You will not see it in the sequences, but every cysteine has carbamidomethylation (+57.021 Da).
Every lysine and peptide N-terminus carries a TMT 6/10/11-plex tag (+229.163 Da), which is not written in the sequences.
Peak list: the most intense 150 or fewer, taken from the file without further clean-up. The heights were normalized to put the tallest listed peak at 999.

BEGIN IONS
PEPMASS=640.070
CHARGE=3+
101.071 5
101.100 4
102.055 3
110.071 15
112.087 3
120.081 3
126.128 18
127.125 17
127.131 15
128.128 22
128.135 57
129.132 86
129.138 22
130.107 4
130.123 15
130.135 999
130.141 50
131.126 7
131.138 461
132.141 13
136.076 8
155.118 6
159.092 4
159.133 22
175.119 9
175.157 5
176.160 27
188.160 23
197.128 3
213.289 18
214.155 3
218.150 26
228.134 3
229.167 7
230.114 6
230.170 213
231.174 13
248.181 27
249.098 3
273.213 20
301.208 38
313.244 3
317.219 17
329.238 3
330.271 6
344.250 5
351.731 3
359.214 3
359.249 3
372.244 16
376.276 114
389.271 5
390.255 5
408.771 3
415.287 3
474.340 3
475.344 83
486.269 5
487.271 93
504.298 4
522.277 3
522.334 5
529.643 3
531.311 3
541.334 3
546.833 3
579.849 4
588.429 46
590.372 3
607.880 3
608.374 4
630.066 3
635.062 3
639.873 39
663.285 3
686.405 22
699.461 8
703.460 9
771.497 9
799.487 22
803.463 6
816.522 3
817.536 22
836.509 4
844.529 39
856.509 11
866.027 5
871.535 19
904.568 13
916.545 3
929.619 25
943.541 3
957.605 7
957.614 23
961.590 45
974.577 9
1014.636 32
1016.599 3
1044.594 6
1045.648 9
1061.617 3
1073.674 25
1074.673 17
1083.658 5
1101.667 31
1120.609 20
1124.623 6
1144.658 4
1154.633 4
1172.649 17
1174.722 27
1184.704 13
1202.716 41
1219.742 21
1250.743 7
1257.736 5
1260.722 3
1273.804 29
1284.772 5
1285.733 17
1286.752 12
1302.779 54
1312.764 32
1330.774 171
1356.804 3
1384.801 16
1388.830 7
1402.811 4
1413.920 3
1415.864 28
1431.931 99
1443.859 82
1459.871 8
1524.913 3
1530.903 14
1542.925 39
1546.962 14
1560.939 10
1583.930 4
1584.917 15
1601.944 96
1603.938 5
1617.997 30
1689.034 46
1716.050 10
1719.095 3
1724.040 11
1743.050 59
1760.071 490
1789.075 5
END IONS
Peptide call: AADKLGSTQIVK (very high)
Modifications: only the fixed ones | Share of listed intensity explained: 69% | Source protein: BPI fold-containing family B member 1 (BPIFB1, Q8TDL5) | Neutral mass: 1917.188 Da | Order not fixed by the main ion series: none
What each peak is: 130.14 is reporter, 131.14 is reporter, 230.17 is tag ion, 1330.77 is b(9), 376.28 is y(1), 1431.93 is y(9), 487.27 is b(3), 129.13 is reporter, 475.34 is y(2), 1443.86 is b(10), 128.14 is reporter, 1302.78 is a(9), 130.14 is reporter, 588.43 is y(3), 961.59 is y(7), 1202.72 is b(8), 844.53 is b(4), 1542.93 is b(11), 301.21 is b(1), 1312.76 is b(9)-H2O, 1014.64 is b(6), 1101.67 is b(7), 1618.00 is y(11), 1415.86 is a(10), 1174.72 is a(8), 1073.67 is a(7), 929.62 is a(5), 957.61 is b(5), 129.14 is reporter, 128.13 is reporter, 817.54 is y(5), 273.21 is a(1), 126.13 is reporter, 1074.67 is a(7) M+1, 127.13 is reporter, 372.24 is b(2), 127.13 is reporter, 1546.96 is y(10), 132.14 is reporter M+1, 1184.70 is b(8)-H2O, 231.17 is tag ion M+1, 904.57 is y(6), 699.46 is y(4)-NH3, 230.11 is internal-TQ, 344.25 is a(2), 1083.66 is b(7)-H2O, 101.07 is imm. Q, 1413.92 is y(9)-H2O, 359.25 is y(1)-NH3, 1524.91 is b(11)-H2O

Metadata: The origin of the sample is Homo sapiens. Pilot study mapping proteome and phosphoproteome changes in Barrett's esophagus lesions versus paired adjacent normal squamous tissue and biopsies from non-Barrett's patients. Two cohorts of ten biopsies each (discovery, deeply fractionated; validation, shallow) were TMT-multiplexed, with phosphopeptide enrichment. Proteins were cut into peptides with trypsin. Measurements were performed with Q Exactive HF-X as the instrument. Peaks come from MaxQuant's processed lists, in which most multiply charged fragments are given as 1+.